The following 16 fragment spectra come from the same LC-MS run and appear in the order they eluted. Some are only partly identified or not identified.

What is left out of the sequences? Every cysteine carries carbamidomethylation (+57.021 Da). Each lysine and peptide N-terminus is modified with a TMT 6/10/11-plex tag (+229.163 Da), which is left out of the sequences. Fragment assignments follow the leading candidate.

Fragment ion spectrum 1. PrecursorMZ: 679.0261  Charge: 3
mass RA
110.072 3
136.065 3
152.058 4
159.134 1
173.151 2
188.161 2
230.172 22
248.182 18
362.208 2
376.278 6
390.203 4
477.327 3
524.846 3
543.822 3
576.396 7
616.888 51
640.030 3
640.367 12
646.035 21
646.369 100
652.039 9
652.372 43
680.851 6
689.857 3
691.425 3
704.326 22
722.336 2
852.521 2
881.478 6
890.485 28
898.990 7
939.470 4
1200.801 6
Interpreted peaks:
- 230.172: tag ion
- 362.208: a1
- 376.278: y1
- 390.203: b1
- 477.327: y2
- 524.846: y5++
- 576.396: y3
- 616.888: y7++
- 646.035: prec-H3PO4+++
- 646.369: prec-H3PO4+++ isotope
- 680.851: b9-H3PO4++
- 691.425: y4
- 704.326: b5-H3PO4
Candidates, best first:
1. CSTGS[Phospho]PSKDVTK isolated at M+1 (prob. 80%)
2. CS[Phospho]TGSPSKDVTK isolated at M+1 (prob. 10%)
The site of the modification is ambiguous.

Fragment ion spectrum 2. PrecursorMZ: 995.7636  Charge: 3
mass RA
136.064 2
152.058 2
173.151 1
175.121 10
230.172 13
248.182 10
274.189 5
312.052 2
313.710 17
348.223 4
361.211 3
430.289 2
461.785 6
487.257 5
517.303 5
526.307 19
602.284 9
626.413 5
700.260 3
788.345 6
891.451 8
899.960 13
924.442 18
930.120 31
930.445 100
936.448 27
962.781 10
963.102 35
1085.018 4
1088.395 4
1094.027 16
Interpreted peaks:
- 175.121: y1
- 230.172: tag ion
- 274.189: y2
- 313.710: y5++
- 348.223: y6-H3PO4++
- 361.211: b1
- 430.289: y3
- 461.785: y8-H3PO4++
- 487.257: b3-H3PO4
- 526.307: y9-H3PO4++
- 602.284: b4-H3PO4
- 626.413: y5
- 700.260: b4
- 788.345: b6-H3PO4
- 899.960: y17-H3PO4++
- 962.781: prec-H3PO4+++
- 1088.395: b8
- 1094.027: y21-H3PO4++
Candidates, best first:
1. MGS[Phospho]DGESDQASATSSDEVQS[Phospho]PVRVR isolated at M+1 (prob. 98%)
Calculated mass: 2983.2470 Da

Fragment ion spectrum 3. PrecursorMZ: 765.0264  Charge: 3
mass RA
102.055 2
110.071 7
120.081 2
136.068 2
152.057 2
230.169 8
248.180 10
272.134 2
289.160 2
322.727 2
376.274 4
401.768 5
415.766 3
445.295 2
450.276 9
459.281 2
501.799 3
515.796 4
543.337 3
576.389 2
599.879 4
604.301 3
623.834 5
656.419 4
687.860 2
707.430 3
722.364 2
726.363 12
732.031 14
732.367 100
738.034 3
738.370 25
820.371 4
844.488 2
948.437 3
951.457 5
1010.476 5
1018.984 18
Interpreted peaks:
- 102.055: E immonium
- 230.169: tag ion
- 272.134: y3-NH3
- 289.160: y3
- 322.727: b2++
- 415.766: b3++
- 450.276: b4-H3PO4++
- 515.796: b5-H3PO4++
- 604.301: y6
- 623.834: b7-H3PO4++
- 687.860: b8-H3PO4++
- 732.031: prec-H3PO4+++
- 732.367: prec-H3PO4+++ isotope
- 820.371: y8
- 948.437: y9
Candidates, best first:
1. KGWS[Phospho]MSEQSEESVGGR isolated at M+1 (prob. 85%)
2. KGWSMS[Phospho]EQSEESVGGR isolated at M+1 (prob. 5%)
The site of the modification is ambiguous.
Calculated mass: 2291.0659 Da

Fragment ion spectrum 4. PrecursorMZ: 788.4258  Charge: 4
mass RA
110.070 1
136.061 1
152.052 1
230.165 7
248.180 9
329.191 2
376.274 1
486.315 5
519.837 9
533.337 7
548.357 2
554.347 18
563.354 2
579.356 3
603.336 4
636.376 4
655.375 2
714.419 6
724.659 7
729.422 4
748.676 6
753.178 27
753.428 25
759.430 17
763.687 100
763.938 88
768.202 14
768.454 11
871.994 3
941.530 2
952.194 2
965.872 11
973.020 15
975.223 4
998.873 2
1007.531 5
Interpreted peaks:
- 329.191: y3
- 486.315: b5++
- 519.837: y7++
- 554.347: y8-H3PO4++
- 579.356: b6++
- 603.336: y8++
- 636.376: b7++
- 655.375: y10-H3PO4++
- 714.419: b9++
- 763.687: prec-H3PO4++++
- 763.938: prec-H3PO4++++ isotope
- 871.994: b12++
- 973.020: b14++
- 1007.531: b15-H3PO4++
Candidates, best first:
1. AALKEWNGVVSESDS[Phospho]PVKRPGR isolated at M+1 (prob. 85%)
2. anything else (prob. 15%)
Calculated mass: 3148.7003 Da; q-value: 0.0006

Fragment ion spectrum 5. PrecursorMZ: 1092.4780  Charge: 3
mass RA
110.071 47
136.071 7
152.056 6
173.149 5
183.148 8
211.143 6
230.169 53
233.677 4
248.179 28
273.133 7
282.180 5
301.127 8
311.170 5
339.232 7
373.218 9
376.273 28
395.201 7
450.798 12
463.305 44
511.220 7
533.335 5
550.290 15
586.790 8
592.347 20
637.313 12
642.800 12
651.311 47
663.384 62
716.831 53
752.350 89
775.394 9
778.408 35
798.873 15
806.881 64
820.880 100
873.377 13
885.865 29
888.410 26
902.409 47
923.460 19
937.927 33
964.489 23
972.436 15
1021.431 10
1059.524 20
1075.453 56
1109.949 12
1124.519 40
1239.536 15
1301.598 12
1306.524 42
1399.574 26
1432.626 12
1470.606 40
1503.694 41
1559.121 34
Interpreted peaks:
- 110.071: H immonium
- 230.169: tag ion
- 273.133: int. HY-CO
- 301.127: int. HY
- 376.273: y1
- 463.305: y2
- 533.335: b2
- 586.790: b7++
- 592.347: y3
- 642.800: b8-NH3++
- 651.311: b8++
- 663.384: y4
- 716.831: b9++
- 752.350: b10++
- 778.408: y5
- 820.880: b11++
- 885.865: y12++
- 902.409: b12++
- 937.927: b13++
- 964.489: y6
- 1075.453: b15++
- 1124.519: y7
- 1239.536: y8
- 1399.574: y9
- 1470.606: y10
- 1503.694: b10
Candidates, best first:
1. FRQHMENEMAHYACDCWDAESK isolated at M+2 (prob. 99%)
Calculated mass: 3272.4302 Da; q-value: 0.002

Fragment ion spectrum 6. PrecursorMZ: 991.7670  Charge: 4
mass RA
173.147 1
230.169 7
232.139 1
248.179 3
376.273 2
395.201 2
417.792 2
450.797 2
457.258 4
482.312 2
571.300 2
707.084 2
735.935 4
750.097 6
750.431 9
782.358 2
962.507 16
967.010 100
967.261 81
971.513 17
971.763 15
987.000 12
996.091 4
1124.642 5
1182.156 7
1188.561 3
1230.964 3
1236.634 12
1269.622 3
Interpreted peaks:
- 230.169: tag ion
- 376.273: y1
- 417.792: y3++
- 457.258: b3-H3PO4
- 482.312: y4++
- 571.300: b4-H3PO4
- 707.084: y11+++
- 735.935: y8++
- 750.097: y12+++
- 750.431: y12+++ isotope
- 782.358: b5
- 987.000: prec-NH3++++
- 996.091: y10++
- 1124.642: y12++
- 1182.156: y13++
- 1188.561: b11-H3PO4
Candidates, best first:
1. TGS[Phospho]NISGASSDISLDEQYKHQLEETKK isolated at M+2 (prob. 70%)
2. T[Phospho]GSNISGASSDISLDEQYKHQLEETKK isolated at M+2 (prob. 15%)
The site of the modification is ambiguous.

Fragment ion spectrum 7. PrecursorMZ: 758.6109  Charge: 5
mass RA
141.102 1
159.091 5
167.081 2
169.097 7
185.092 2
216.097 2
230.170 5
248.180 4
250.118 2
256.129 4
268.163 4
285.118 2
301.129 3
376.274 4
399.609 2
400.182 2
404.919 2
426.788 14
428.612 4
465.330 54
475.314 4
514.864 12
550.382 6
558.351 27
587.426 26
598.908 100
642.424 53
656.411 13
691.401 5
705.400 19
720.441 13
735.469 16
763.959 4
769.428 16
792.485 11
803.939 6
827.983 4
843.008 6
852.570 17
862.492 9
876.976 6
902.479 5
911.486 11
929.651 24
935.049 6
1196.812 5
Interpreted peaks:
- 141.102: int. PA-CO
- 159.091: W immonium
- 167.081: int. PS-H2O
- 169.097: int. PA
- 185.092: int. PS
- 216.097: int. QS
- 230.170: tag ion
- 256.129: int. SPA
- 268.163: int. PAV
- 301.129: int. NW
- 376.274: y1
- 399.609: y7+++
- 400.182: int. PSTN
- 426.788: b4++
- 465.330: y4++
- 475.314: b5++
- 514.864: y5++
- 550.382: y6++
- 558.351: b7-H3PO4++
- 587.426: b1
- 598.908: y7++
- 642.424: y8++
- 656.411: b9-H3PO4++
- 705.400: b9++
- 720.441: b10-H3PO4++
- 735.469: y9++
- 763.959: b11-H3PO4++
- 769.428: b10++
- 792.485: y10++
- 803.939: b11-H2O++
- 827.983: b12-H3PO4++
- 843.008: y11++
- 852.570: b4
- 876.976: b12++
- 911.486: b13-H3PO4++
- 929.651: y4
- 935.049: y13++
- 1196.812: y7
Candidates, best first:
1. KPPAPPS[Phospho]PVQSQS[Phospho]PSTNWSPAVPVKK isolated at M+1 (prob. 95%)
Calculated mass: 3787.0286 Da; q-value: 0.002

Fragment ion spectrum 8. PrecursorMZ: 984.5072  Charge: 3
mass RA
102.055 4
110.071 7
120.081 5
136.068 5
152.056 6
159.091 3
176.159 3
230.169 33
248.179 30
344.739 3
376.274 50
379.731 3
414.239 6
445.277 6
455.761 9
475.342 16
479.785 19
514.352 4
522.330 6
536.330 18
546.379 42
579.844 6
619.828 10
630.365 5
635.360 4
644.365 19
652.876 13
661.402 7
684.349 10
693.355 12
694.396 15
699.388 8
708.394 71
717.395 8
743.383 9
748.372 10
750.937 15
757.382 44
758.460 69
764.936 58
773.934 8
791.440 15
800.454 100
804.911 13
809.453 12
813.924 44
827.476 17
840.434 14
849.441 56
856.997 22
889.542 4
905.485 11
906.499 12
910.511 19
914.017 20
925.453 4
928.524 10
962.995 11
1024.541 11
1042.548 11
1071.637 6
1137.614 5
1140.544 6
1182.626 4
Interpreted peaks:
- 102.055: E immonium
- 230.169: tag ion
- 344.739: b2++
- 376.274: y1
- 379.731: y5++
- 414.239: y6-H3PO4++
- 445.277: b4++
- 475.342: y2
- 479.785: b5-H3PO4++
- 536.330: b6-H3PO4++
- 546.379: y3
- 579.844: b7-H3PO4++
- 619.828: b7-H2O++
- 644.365: b8-H3PO4++
- 661.402: y4
- 684.349: b8-H2O++
- 693.355: b8++
- 708.394: b9-H3PO4++
- 748.372: b9-H2O++
- 757.382: b9++
- 758.460: y5
- 764.936: b10-H3PO4++
- 800.454: b11-H3PO4++
- 804.911: b10-H2O++
- 813.924: b10++
- 827.476: y6-H3PO4
- 840.434: b11-H2O++
- 849.441: b11++
- 856.997: b12-H3PO4++
- 889.542: b4
- 914.017: b13-H3PO4++
- 925.453: y6
- 928.524: y7-H3PO4
- 1140.544: y8
Candidates, best first:
1. TKSNS[Phospho]LSEQLAINTS[Phospho]PDAVK isolated at M+1 (prob. 95%)
Calculated mass: 2949.5070 Da; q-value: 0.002

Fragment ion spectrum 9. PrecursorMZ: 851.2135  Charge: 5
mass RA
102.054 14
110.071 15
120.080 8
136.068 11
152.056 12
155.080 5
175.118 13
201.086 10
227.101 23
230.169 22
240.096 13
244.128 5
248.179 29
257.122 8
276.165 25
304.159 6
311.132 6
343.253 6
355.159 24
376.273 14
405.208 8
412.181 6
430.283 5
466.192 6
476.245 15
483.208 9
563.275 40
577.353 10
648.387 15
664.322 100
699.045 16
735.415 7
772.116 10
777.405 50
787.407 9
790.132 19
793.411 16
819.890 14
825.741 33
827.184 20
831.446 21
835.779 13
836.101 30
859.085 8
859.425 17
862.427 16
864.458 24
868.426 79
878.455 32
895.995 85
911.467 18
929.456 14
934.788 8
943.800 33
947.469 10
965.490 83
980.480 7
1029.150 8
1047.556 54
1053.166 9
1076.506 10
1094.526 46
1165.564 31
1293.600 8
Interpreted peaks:
- 102.054: E immonium
- 110.071: H immonium
- 120.080: F immonium
- 175.118: y1
- 201.086: int. AE
- 227.101: int. EP
- 230.169: tag ion
- 257.122: int. QQ
- 276.165: y2
- 343.253: b1
- 355.159: int. QPE
- 405.208: y3
- 412.181: int. PADQ
- 430.283: b2
- 476.245: y4
- 563.275: y5
- 577.353: b3
- 648.387: b4
- 664.322: y6
- 735.415: b5
- 777.405: y7
- 787.407: b17+++
- 825.741: b18+++
- 864.458: b6
- 868.426: b19+++
- 878.455: y8
- 895.995: b12++
- 943.800: b21+++
- 947.469: y9-H2O
- 965.490: y9
- 1029.150: b23+++
- 1047.556: b15-H3PO4++
- 1076.506: y10-H2O
- 1094.526: y10
- 1165.564: y11
Candidates, best first:
1. LSFASETPLEKEPHS[Phospho]PADQPEQQAESTLTSAETR isolated at M+2 (prob. 70%)
2. LSFASETPLEKEPHS[Phospho]PADQPEQ[Deamidated]QAESTLTSAETR isolated at M+1 (prob. 10%)
3. LSFASETPLEKEPHS[Phospho]PADQ[Deamidated]PEQQAESTLTSAETR isolated at M+1 (prob. 10%)
4. LSFASET[Phospho]PLEKEPHSPADQPEQQAESTLTSAETR isolated at M+2 (prob. 10%)

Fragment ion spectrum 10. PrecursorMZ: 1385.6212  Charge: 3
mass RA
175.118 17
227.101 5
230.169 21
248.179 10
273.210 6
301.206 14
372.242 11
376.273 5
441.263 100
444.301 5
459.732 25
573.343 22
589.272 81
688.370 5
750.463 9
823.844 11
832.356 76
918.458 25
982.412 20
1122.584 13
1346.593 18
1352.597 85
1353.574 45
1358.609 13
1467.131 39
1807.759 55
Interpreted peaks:
- 175.118: y1
- 230.169: tag ion
- 273.210: a1
- 301.206: b1
- 372.242: b2
- 441.263: b3-H3PO4
- 444.301: y3
- 459.732: y7++
- 573.343: y4
- 589.272: y10++
- 688.370: y5
- 750.463: b6-H3PO4
- 823.844: y15-NH3++
- 832.356: y15++
- 918.458: y7
- 982.412: y18++
- 1122.584: b9-H3PO4
- 1353.574: y25++
Candidates, best first:
1. AAS[Phospho]PVLQEDIDIEGVQSEGQDNGAEDSGDTEDELRR isolated at M+1 (prob. 90%)
Calculated mass: 4152.8447 Da; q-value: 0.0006

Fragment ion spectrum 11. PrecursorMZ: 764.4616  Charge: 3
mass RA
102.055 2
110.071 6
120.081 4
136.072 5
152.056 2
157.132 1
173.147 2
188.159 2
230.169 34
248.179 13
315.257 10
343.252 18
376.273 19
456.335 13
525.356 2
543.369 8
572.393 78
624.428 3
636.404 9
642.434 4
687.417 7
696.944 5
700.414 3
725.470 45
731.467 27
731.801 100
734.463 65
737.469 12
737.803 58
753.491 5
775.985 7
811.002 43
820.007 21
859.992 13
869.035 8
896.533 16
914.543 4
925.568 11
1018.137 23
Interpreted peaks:
- 230.169: tag ion
- 315.257: a1
- 343.252: b1
- 376.273: y1
- 456.335: b2
- 525.356: b3-H2O
- 543.369: b3
- 572.393: y3
- 624.428: b4-H2O
- 636.404: y7++
- 642.434: b4
- 687.417: y4
- 696.944: b9-H3PO4++
- 700.414: int. KNID
- 725.470: b5-H3PO4
- 731.467: prec-H3PO4+++
- 731.801: prec-H3PO4+++ isotope
- 734.463: y9++
- 753.491: b10-H3PO4++
- 775.985: y10-H3PO4++
- 811.002: b11-H3PO4++
- 859.992: b11++
- 869.035: y12-H3PO4++
- 896.533: y6-H2O
- 914.543: y6
- 925.568: y13-H3PO4++
Candidates, best first:
1. IISVT[Phospho]PVKNIDPVK isolated at M+1 (prob. 99%)
Calculated mass: 2289.3682 Da; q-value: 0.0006

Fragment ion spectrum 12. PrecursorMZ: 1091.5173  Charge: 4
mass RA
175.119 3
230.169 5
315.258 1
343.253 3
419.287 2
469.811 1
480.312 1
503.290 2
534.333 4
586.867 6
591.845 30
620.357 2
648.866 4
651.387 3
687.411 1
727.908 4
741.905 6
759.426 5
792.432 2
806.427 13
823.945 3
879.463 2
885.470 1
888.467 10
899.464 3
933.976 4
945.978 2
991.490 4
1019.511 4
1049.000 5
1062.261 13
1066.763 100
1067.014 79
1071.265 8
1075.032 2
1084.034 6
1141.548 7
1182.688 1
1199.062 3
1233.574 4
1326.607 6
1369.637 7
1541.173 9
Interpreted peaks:
- 175.119: y1
- 230.169: tag ion
- 315.258: a1
- 343.253: b1
- 419.287: b3++
- 469.811: b4++
- 480.312: b2
- 503.290: y4
- 534.333: b5++
- 586.867: y9++
- 591.845: b6++
- 620.357: b7++
- 648.866: b8++
- 651.387: y10++
- 687.411: y6
- 741.905: b9++
- 759.426: y12++
- 806.427: b10++
- 823.945: y13++
- 879.463: y14-H2O++
- 888.467: y14++
- 899.464: b11++
- 933.976: b12-H3PO4++
- 945.978: y15++
- 991.490: b13-H3PO4++
- 1019.511: y16++
- 1049.000: b14-H3PO4++
- 1075.032: y17-H2O++
- 1084.034: y17++
- 1141.548: y18++
- 1182.688: b6
- 1199.062: y19++
- 1233.574: y20-H3PO4++
- 1326.607: y21-H3PO4++
Candidates, best first:
1. LHKTEDGGWEWS[Phospho]DDEFDEESEEGKAAISQLR isolated at M+2 (prob. 99%)
Calculated mass: 4360.0418 Da; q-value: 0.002

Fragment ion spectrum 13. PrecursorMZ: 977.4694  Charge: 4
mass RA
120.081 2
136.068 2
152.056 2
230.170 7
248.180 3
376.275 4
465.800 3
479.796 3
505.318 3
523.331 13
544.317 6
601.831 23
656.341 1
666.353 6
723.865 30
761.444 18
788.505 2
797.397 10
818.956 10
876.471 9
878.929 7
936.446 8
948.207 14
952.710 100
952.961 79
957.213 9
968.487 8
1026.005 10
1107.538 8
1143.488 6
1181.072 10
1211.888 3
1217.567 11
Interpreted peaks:
- 120.081: F immonium
- 230.170: tag ion
- 376.275: y1
- 479.796: b4++
- 505.318: y2
- 523.331: y7++
- 544.317: b5++
- 601.831: b6++
- 666.353: b7++
- 723.865: b8++
- 761.444: y11++
- 788.505: y5
- 797.397: b9++
- 818.956: y12++
- 876.471: y13++
- 878.929: b10++
- 936.446: b11++
- 968.487: y15-H3PO4++
- 1026.005: y16-H3PO4++
- 1107.538: y17-H3PO4++
- 1143.488: b15-H3PO4++
- 1181.072: y18-H3PO4++
Candidates, best first:
1. AKNWEDEDFYDS[Phospho]DDDTFLDRTGLIEK isolated at M+2 (prob. 99%)
Calculated mass: 3903.8337 Da; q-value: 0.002

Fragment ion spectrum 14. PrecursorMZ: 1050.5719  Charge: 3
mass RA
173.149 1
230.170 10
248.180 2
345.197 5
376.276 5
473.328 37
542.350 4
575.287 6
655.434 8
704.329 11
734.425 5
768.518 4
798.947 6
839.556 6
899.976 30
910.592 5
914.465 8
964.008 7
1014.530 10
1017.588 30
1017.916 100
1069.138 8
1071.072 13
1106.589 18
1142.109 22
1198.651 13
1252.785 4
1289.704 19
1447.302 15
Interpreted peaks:
- 230.170: tag ion
- 345.197: b1
- 376.276: y1
- 473.328: y2
- 542.350: y3-H3PO4
- 575.287: b3
- 655.434: y4-H3PO4
- 704.329: b4
- 734.425: b9++
- 768.518: y5-H3PO4
- 798.947: b10++
- 839.556: y6-H3PO4
- 899.976: b12++
- 910.592: y7-H3PO4
- 914.465: b6
- 964.008: b13++
- 1014.530: b14++
- 1017.588: prec-H3PO4+++
- 1017.916: prec-H3PO4+++ isotope
- 1069.138: y16-H3PO4++
- 1071.072: b15++
- 1106.589: b16++
- 1142.109: b17++
- 1198.651: b18++
- 1252.785: y10-H3PO4
- 1289.704: b20-H3PO4++
Candidates, best first:
1. DTEEPLPVKESDQTLAALLS[Phospho]PK isolated at M+1 (prob. 99%)
Calculated mass: 3147.6925 Da; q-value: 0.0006

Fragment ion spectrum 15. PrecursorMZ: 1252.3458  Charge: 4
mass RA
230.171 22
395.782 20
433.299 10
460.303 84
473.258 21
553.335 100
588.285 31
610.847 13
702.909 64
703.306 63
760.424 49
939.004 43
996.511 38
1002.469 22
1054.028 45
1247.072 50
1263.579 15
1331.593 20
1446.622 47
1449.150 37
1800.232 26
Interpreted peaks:
- 230.171: tag ion
- 395.782: y3++
- 433.299: y2
- 460.303: y4++
- 473.258: b2
- 553.335: y6++
- 588.285: b3
- 610.847: y7++
- 702.909: y9++
- 703.306: b4
- 760.424: y10++
- 939.004: y13++
- 996.511: y14++
- 1002.469: b6
- 1054.028: y15++
- 1247.072: prec-H2O++++
- 1331.593: b9
- 1446.622: b10
- 1449.150: b23++
Candidates, best first:
1. QDDDWIVDDDGIGYVEDGREIFDDDLEDDALDADEKGK isolated at M+3 (prob. 90%)
Calculated mass: 5002.3248 Da; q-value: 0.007

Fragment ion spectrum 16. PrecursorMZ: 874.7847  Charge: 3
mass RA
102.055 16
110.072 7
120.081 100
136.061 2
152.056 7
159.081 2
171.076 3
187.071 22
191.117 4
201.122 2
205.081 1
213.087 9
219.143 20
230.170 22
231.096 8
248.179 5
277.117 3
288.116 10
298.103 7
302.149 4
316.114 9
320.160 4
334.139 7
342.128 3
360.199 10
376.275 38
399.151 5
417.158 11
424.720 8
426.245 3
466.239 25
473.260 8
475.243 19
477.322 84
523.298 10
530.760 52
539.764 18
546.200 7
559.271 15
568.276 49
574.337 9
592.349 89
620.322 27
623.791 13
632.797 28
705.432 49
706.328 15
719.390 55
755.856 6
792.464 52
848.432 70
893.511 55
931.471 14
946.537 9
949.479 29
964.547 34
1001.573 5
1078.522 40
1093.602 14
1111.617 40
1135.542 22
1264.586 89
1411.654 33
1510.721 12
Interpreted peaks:
- 102.055: E immonium
- 120.081: F immonium
- 187.071: int. EG
- 201.122: int. SL
- 213.087: int. ET-H2O
- 230.170: tag ion
- 231.096: int. ET
- 277.117: int. EF
- 288.116: int. TEG
- 298.103: int. EGE-H2O
- 302.149: int. FAT-H2O
- 316.114: int. EGE
- 320.160: int. FAT
- 334.139: int. GEF
- 376.275: y1
- 417.158: int. ETEG
- 477.322: y2
- 574.337: y3-H2O
- 592.349: y3
- 620.322: b3
- 705.432: y4
- 719.390: b4
- 792.464: y5
- 848.432: b5
- 893.511: y6
- 931.471: b6-H2O
- 946.537: y7-H2O
- 949.479: b6
- 964.547: y7
- 1078.522: b7
- 1093.602: y8-H2O
- 1111.617: y8
- 1135.542: b8
- 1264.586: b9
- 1411.654: b10
- 1510.721: b11
Candidates, best first:
1. ENFVETEGEFVFATSLDTK isolated at M+1 (prob. 99%)
Calculated mass: 2620.3314 Da; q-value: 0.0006

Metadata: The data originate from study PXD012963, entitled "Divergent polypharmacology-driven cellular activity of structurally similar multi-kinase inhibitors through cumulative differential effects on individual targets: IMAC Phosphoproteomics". The sample was obtained from Homo sapiens. The study compares two structurally related multi-kinase inhibitors, foretinib and cabozantinib, in lung cancer cells to explain their different anticancer activity. This dataset holds IMAC phosphoproteomics of H1155 cells treated with either drug or DMSO in duplicate, with all six samples combined in one TMT 6-plex pool and split into fractions. Experimental condition: strain: NCI-H1155; material: cells; health: lung cancer cell line; dose: 1 µM; time: 3 h; extract: IMAC phosphopeptide enrichment; tmt channels: DMSO vehicle, foretinib, cabozantinib (duplicates each). Enzyme: trypsin. The peptides were measured on Q Exactive.